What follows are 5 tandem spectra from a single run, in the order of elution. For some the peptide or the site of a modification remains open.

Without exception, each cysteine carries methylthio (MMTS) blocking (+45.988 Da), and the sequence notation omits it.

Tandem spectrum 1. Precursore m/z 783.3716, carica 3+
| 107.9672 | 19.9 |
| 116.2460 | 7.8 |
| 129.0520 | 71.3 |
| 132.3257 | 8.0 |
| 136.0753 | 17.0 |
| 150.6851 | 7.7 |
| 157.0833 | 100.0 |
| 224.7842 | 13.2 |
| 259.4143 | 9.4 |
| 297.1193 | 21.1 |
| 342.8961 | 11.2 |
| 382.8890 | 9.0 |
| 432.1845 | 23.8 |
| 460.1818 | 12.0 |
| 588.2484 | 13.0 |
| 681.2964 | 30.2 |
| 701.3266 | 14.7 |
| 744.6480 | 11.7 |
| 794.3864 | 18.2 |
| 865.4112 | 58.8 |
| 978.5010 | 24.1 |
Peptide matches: no confident match

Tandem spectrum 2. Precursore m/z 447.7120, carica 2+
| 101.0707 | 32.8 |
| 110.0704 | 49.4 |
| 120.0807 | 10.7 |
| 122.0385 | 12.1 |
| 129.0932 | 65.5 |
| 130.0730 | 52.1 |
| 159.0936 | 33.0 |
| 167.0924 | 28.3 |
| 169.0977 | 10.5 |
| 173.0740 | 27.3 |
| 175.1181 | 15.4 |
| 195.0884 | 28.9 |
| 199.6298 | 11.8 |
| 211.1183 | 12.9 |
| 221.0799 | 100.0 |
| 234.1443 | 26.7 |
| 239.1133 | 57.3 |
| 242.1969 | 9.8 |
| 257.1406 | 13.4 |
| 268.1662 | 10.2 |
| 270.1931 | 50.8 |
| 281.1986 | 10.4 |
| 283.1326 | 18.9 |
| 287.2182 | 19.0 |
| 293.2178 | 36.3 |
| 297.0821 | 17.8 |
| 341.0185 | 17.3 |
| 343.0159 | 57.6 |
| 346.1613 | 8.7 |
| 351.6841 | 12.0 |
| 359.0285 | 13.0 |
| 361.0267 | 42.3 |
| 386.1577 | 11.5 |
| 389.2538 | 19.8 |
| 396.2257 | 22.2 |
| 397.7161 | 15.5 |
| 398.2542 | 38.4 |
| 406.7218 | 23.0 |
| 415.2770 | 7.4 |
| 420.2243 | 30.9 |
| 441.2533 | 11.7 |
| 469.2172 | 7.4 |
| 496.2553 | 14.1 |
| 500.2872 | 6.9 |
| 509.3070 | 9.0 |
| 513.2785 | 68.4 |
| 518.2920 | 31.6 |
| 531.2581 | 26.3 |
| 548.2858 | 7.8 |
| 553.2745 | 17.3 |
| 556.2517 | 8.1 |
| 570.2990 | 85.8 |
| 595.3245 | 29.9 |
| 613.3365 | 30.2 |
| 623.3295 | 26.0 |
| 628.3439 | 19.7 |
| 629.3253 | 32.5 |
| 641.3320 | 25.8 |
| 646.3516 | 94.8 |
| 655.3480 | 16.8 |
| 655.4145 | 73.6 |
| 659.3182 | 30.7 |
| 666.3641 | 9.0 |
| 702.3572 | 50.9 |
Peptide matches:
#1 CVQETLR - 75%
What each peak is:
| 101.0707 | 32.8 | <immonium Q>
| 110.0704 | 49.4 | <none>
| 120.0807 | 10.7 | <none>
| 122.0385 | 12.1 | <none>
| 129.0932 | 65.5 | <none>
| 130.0730 | 52.1 | <none>
| 159.0936 | 33.0 | <none>
| 167.0924 | 28.3 | <none>
| 169.0977 | 10.5 | <none>
| 173.0740 | 27.3 | <none>
| 175.1181 | 15.4 | <y1>
| 195.0884 | 28.9 | <none>
| 199.6298 | 11.8 | <none>
| 211.1183 | 12.9 | <none>
| 221.0799 | 100.0 | <a2>
| 234.1443 | 26.7 | <none>
| 239.1133 | 57.3 | <none>
| 242.1969 | 9.8 | <none>
| 257.1406 | 13.4 | <none>
| 268.1662 | 10.2 | <none>
| 270.1931 | 50.8 | <y2-18>
| 281.1986 | 10.4 | <none>
| 283.1326 | 18.9 | <none>
| 287.2182 | 19.0 | <none>
| 293.2178 | 36.3 | <none>
| 297.0821 | 17.8 | <none>
| 341.0185 | 17.3 | <none>
| 343.0159 | 57.6 | <none>
| 346.1613 | 8.7 | <none>
| 351.6841 | 12.0 | <none>
| 359.0285 | 13.0 | <none>
| 361.0267 | 42.3 | <none>
| 386.1577 | 11.5 | <none>
| 389.2538 | 19.8 | <y3>
| 396.2257 | 22.2 | <none>
| 397.7161 | 15.5 | <none>
| 398.2542 | 38.4 | <none>
| 406.7218 | 23.0 | <none>
| 415.2770 | 7.4 | <none>
| 420.2243 | 30.9 | <none>
| 441.2533 | 11.7 | <none>
| 469.2172 | 7.4 | <none>
| 496.2553 | 14.1 | <none>
| 500.2872 | 6.9 | <y4-18>
| 509.3070 | 9.0 | <none>
| 513.2785 | 68.4 | <none>
| 518.2920 | 31.6 | <y4>
| 531.2581 | 26.3 | <none>
| 548.2858 | 7.8 | <none>
| 553.2745 | 17.3 | <none>
| 556.2517 | 8.1 | <none>
| 570.2990 | 85.8 | <none>
| 595.3245 | 29.9 | <none>
| 613.3365 | 30.2 | <none>
| 623.3295 | 26.0 | <none>
| 628.3439 | 19.7 | <y5-18>
| 629.3253 | 32.5 | <y5-17>
| 641.3320 | 25.8 | <none>
| 646.3516 | 94.8 | <y5>
| 655.3480 | 16.8 | <none>
| 655.4145 | 73.6 | <none>
| 659.3182 | 30.7 | <none>
| 666.3641 | 9.0 | <none>
| 702.3572 | 50.9 | <none>

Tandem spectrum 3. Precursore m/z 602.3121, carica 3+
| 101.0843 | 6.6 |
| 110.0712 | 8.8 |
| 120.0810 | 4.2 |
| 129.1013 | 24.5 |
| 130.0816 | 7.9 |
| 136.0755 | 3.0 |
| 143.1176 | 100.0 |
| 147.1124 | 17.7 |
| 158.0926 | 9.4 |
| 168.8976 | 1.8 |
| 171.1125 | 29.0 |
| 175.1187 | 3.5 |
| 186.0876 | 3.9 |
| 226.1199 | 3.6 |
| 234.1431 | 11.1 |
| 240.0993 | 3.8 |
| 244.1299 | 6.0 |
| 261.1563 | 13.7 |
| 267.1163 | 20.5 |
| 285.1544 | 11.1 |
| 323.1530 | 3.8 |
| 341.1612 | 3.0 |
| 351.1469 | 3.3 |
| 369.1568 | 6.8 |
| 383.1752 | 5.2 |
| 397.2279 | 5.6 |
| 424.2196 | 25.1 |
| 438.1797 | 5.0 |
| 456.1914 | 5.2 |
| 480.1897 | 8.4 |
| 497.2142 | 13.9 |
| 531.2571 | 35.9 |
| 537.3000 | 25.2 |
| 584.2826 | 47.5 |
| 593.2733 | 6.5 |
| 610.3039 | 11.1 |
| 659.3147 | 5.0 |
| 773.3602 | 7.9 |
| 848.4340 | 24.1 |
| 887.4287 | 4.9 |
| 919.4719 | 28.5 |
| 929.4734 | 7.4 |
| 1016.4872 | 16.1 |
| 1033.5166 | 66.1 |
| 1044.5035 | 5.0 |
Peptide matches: unknown

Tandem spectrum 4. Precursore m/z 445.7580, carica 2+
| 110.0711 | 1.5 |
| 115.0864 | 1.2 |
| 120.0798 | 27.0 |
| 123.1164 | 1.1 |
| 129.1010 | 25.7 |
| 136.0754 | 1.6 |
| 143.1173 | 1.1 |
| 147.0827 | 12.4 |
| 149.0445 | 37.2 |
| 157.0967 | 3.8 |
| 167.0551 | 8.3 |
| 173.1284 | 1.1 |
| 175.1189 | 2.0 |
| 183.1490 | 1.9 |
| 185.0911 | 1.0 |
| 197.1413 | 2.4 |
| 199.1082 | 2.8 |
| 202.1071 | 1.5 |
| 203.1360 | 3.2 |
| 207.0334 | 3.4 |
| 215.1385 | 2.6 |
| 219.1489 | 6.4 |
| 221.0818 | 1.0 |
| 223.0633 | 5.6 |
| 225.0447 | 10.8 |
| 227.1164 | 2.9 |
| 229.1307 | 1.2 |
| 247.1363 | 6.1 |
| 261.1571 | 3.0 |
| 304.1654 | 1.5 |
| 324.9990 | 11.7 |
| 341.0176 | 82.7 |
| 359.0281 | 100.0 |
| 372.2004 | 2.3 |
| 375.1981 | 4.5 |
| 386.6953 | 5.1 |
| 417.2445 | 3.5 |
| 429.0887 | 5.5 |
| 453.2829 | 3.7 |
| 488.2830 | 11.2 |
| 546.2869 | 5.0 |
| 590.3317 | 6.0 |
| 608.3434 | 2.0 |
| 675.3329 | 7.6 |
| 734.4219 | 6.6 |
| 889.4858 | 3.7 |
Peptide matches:
#1 GVFVLNNK - 85%
What each peak is:
| 110.0711 | 1.5 | <none>
| 115.0864 | 1.2 | <none>
| 120.0798 | 27.0 | <immonium F>
| 123.1164 | 1.1 | <none>
| 129.1010 | 25.7 | <a2>
| 136.0754 | 1.6 | <none>
| 143.1173 | 1.1 | <none>
| 147.0827 | 12.4 | <none>
| 149.0445 | 37.2 | <none>
| 157.0967 | 3.8 | <b2>
| 167.0551 | 8.3 | <none>
| 173.1284 | 1.1 | <none>
| 175.1189 | 2.0 | <none>
| 183.1490 | 1.9 | <none>
| 185.0911 | 1.0 | <none>
| 197.1413 | 2.4 | <none>
| 199.1082 | 2.8 | <none>
| 202.1071 | 1.5 | <none>
| 203.1360 | 3.2 | <none>
| 207.0334 | 3.4 | <none>
| 215.1385 | 2.6 | <none>
| 219.1489 | 6.4 | <none>
| 221.0818 | 1.0 | <none>
| 223.0633 | 5.6 | <none>
| 225.0447 | 10.8 | <none>
| 227.1164 | 2.9 | <none>
| 229.1307 | 1.2 | <none>
| 247.1363 | 6.1 | <none>
| 261.1571 | 3.0 | <y2>
| 304.1654 | 1.5 | <b3>
| 324.9990 | 11.7 | <none>
| 341.0176 | 82.7 | <none>
| 359.0281 | 100.0 | <none>
| 372.2004 | 2.3 | <none>
| 375.1981 | 4.5 | <y3>
| 386.6953 | 5.1 | <none>
| 417.2445 | 3.5 | <y7^2>
| 429.0887 | 5.5 | <none>
| 453.2829 | 3.7 | <none>
| 488.2830 | 11.2 | <y4>
| 546.2869 | 5.0 | <none>
| 590.3317 | 6.0 | <none>
| 608.3434 | 2.0 | <none>
| 675.3329 | 7.6 | <none>
| 734.4219 | 6.6 | <y6>
| 889.4858 | 3.7 | <none>

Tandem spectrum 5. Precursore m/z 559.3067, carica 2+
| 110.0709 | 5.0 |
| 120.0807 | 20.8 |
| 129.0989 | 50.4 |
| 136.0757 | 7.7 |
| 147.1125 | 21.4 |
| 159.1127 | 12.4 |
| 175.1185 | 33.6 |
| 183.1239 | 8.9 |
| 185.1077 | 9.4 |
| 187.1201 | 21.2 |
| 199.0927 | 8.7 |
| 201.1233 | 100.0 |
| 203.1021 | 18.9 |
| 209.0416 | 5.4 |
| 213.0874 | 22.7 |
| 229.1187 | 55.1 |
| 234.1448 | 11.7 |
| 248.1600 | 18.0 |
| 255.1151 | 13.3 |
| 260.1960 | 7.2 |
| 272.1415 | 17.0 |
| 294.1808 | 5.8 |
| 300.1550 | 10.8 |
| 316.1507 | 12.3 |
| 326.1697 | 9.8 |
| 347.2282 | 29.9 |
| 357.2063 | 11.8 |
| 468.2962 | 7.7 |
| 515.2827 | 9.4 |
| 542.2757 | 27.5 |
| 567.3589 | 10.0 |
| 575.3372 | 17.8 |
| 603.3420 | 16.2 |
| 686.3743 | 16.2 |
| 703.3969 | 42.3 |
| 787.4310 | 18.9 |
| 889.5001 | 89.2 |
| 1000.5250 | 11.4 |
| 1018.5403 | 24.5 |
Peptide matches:
#1 VESVQDLVTK - 99%
What each peak is:
| 110.0709 | 5.0 | <none>
| 120.0807 | 20.8 | <none>
| 129.0989 | 50.4 | <none>
| 136.0757 | 7.7 | <none>
| 147.1125 | 21.4 | <y1>
| 159.1127 | 12.4 | <none>
| 175.1185 | 33.6 | <none>
| 183.1239 | 8.9 | <none>
| 185.1077 | 9.4 | <none>
| 187.1201 | 21.2 | <none>
| 199.0927 | 8.7 | <none>
| 201.1233 | 100.0 | <a2>
| 203.1021 | 18.9 | <none>
| 209.0416 | 5.4 | <none>
| 213.0874 | 22.7 | <none>
| 229.1187 | 55.1 | <b2>
| 234.1448 | 11.7 | <none>
| 248.1600 | 18.0 | <y2>
| 255.1151 | 13.3 | <none>
| 260.1960 | 7.2 | <none>
| 272.1415 | 17.0 | <none>
| 294.1808 | 5.8 | <none>
| 300.1550 | 10.8 | <none>
| 316.1507 | 12.3 | <b3>
| 326.1697 | 9.8 | <none>
| 347.2282 | 29.9 | <y3>
| 357.2063 | 11.8 | <none>
| 468.2962 | 7.7 | <none>
| 515.2827 | 9.4 | <none>
| 542.2757 | 27.5 | <none>
| 567.3589 | 10.0 | <none>
| 575.3372 | 17.8 | <y5>
| 603.3420 | 16.2 | <none>
| 686.3743 | 16.2 | <y6-17>
| 703.3969 | 42.3 | <y6>
| 787.4310 | 18.9 | <none>
| 889.5001 | 89.2 | <y8>
| 1000.5250 | 11.4 | <y9-18>
| 1018.5403 | 24.5 | <y9>

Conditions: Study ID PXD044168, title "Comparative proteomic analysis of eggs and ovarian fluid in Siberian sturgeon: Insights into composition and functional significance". Source organism: Acipenser baerii. Comparative proteomic study of eggs and ovarian fluid collected from the same five hormonally stimulated Siberian sturgeon females in the spawning season. The aim was to characterise the protein composition of both materials and identify differentially abundant proteins and their functions. The peptides come from proteins digested with trypsin. The data come from Orbitrap Exploris 480.